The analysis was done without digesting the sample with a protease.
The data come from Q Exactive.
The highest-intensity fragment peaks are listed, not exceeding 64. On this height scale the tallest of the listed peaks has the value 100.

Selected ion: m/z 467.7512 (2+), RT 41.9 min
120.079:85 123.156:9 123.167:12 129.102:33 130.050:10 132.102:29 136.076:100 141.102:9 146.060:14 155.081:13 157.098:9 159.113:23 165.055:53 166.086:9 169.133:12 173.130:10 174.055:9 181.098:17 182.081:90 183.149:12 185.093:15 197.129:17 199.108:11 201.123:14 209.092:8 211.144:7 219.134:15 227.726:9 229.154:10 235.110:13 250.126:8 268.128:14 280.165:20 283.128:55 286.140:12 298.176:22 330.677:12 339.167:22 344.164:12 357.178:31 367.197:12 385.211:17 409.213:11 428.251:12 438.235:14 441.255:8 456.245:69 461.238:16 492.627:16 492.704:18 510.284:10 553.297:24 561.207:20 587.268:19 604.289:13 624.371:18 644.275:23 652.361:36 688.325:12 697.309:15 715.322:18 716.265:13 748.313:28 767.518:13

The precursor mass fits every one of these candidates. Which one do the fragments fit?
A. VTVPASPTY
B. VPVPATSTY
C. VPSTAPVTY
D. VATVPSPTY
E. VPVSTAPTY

VPSTAPVTY, choice C.

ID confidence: probable, 95%
Marked peaks: {"182.081": "y1 +Y", "283.128": "y2 +T", "197.129": "b2 +VP", "385.211": "b4 +ST", "456.245": "b5 +A", "553.297": "b6 +P", "652.361": "b7 +V", "461.238": "y4-H2O", "367.197": "b4-H2O", "438.235": "b5-H2O", "169.133": "a2", "428.251": "a5", "624.371": "a7", "268.128": "int PST-H2O", "280.165": "int PVT-H2O", "286.140": "int PST", "298.176": "int PVT", "357.178": "int PSTA", "136.076": "immonium Y"}